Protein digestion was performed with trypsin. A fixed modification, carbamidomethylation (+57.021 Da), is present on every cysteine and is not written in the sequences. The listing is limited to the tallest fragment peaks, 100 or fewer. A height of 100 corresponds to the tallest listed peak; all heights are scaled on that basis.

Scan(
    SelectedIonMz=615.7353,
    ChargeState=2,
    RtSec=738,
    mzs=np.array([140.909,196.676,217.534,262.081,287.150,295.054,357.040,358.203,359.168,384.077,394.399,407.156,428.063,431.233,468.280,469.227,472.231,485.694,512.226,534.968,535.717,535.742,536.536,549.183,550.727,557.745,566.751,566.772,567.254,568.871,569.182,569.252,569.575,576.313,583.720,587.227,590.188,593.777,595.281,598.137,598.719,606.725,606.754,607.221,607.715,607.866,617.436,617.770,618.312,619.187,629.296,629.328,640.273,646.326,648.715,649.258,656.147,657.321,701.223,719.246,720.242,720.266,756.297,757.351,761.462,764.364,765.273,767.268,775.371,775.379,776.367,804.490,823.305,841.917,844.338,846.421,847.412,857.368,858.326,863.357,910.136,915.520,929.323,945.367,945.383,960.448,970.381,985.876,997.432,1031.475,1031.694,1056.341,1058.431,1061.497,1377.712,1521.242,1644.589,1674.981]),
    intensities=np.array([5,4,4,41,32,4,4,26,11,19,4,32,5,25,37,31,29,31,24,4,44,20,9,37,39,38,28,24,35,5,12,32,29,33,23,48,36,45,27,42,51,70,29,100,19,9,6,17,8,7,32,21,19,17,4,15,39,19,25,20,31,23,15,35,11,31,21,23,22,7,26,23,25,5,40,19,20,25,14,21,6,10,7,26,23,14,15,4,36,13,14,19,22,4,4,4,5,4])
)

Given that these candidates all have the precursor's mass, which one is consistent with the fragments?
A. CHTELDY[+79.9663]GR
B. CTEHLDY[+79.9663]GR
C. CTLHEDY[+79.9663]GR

Choice C, CTLHEDY[+79.9663]GR. Matched b and y ions per candidate: 4 for A, 5 for B and 7 for C.

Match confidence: firm, 99%
Fragment matches:
262.081,b2
512.226,b4
535.717,y8++
566.751,precursor-H3PO4++
567.254,precursor-H3PO4++ 13C
590.188,y4
606.725,precursor-H2O++
607.221,precursor-NH3++
701.223,y5-H2O
719.246,y5
756.297,b6
1056.341,b8